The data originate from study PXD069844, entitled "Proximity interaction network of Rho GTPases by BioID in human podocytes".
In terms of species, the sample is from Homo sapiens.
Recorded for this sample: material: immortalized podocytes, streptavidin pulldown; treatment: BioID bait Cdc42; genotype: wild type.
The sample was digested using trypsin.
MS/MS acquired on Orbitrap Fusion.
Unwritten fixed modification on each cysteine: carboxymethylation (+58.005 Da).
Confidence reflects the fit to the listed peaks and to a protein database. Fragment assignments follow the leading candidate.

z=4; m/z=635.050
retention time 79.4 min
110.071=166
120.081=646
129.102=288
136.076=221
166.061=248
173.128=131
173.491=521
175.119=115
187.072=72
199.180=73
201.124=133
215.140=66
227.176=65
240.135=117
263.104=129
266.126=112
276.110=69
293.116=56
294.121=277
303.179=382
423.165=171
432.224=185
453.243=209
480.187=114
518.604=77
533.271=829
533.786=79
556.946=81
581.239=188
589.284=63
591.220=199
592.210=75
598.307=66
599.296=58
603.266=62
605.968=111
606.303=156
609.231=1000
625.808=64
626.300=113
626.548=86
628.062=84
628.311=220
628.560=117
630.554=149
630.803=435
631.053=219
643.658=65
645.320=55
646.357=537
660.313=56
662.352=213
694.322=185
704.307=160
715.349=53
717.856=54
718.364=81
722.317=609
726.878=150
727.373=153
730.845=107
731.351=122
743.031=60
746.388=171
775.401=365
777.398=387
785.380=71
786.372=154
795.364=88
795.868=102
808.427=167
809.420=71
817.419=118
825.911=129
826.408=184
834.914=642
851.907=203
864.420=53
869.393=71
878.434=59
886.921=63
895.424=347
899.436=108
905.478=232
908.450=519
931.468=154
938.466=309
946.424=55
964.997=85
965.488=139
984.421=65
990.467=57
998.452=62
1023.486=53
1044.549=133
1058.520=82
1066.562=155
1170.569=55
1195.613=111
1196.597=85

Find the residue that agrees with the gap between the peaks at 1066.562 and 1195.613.
The gap is 129.051, which matches glutamate (E), residue mass 129.043.

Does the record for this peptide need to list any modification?
Yes, namely formylation on the N-terminus.

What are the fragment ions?
y(1) +R 175.119, y(2) +Q 303.179, y(3) +E 432.224, y(4) +T 533.271, y(5) +I 646.357, y(6) +E 775.401, y(7) +Y 938.466, y(8) +K 1066.562, y(8)^2+ 533.786, y(9) +E 1195.613, y(9)^2+ 598.307, y(10)^2+ +K 662.352, y(11)^2+ +E 726.878, y(12)^2+ +T 777.398, y(12)^3+ 518.604, y(13)^2+ +D 834.914, y(13)^3+ 556.946, y(14)^2+ +F 908.450, y(14)^3+ 605.968, y(15)^2+ +I 964.997, y(15)^3+ 643.658, b(1) +(fo)-H 166.061, b(2) +Q 294.121, b(3) +E 423.165, b(4) +G 480.187, b(5) +E 609.231, b(6) +I 722.317, b(7) +F 869.393, b(8) +D 984.421, b(15)^2+ 946.424, y(11)-NH3^2+ 718.364, y(13)-H2O^2+ 825.911, y(13)-NH3^2+ 826.408, y(14)-H2O^2+ 899.436, b(2)-H2O 276.110, b(5)-H2O 591.220, b(5)-NH3 592.210, b(6)-H2O 704.307, a(2) 266.126, a(5) 581.239, a(6) 694.322, prec-H2O^4+ 630.554, prec-NH3^4+ 630.803, int. EG 187.072, int. IT 215.140, int. FD 263.104, int. YE 293.116, immonium H 110.071, immonium F 120.081, immonium Y 136.076, y(14)^3+ iso1 606.303, prec-NH3^4+ iso1 631.053

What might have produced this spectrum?
1. (fo)-HQEGEIFDTEKEKYEITEQR, probability 85%
2. something else, probability 15%

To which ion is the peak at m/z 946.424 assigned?
m/z 946.424 corresponds to b(15)^2+, i.e. the first 15 residues (HQEGEIFDTEKEKYE), charge 2+.

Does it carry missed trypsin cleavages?
2 skipped, after K11 and K13.